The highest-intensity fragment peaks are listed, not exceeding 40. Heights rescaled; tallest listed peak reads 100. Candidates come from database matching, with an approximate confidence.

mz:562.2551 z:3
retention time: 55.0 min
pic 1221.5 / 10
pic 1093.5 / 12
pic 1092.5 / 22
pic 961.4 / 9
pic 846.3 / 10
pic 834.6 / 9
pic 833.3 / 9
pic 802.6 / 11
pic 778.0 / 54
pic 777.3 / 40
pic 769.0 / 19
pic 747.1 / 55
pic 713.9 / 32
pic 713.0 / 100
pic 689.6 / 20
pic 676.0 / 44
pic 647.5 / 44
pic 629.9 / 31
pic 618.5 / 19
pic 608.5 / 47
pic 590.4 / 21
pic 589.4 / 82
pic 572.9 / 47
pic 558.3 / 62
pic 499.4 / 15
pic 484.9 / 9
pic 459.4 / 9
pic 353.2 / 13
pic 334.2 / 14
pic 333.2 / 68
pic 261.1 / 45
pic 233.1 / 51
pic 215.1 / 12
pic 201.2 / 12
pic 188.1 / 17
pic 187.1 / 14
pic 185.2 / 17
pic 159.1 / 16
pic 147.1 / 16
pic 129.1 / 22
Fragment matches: y1 at 147.1, y2 at 333.2, y5++ at 353.2, y6 at 833.3, y10++ at 647.5, y11++ at 713.0, y12++ at 777.3, b2 at 261.1, y1-H2O at 129.1, a2 at 233.1, imm W at 159.1
Peptide call: MEMDLTMQRTDWK
Estimated confidence: 0.99
Modifications: none
Chemical formula: C70H113N19O23S3
Theoretical neutral mass: 1683.7419 Da
Precursor error: +0.9 ppm
Matched intensity: 37%
Bond coverage: 7 of 12
Protein: E3 ubiquitin-protein ligase TRIM21 (Trim21, Q62191)
Species: Mus musculus
Precursor neutral mass: 1683.743 Da

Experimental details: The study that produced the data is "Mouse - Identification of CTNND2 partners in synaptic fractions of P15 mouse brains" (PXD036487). Source organism: Mus musculus. Brain subcellular fractionation gave CHAPS-solubilised synaptic membranes; co-IP used anti-CTNND2 or IgG cross-linked to protein G magnetic beads; on-bead trypsin/LysC digestion; C18 StageTip desalting; LC-MS/MS on an Orbitrap Fusion. Recorded for this sample: strain: Swiss; material: brain synaptic membrane fraction; time: postnatal day 15. Enzymatic digestion was performed using trypsin. Instrument: Orbitrap Fusion; fragmentation: HCD. MS2 resolution: low (0.5 m/z tolerance).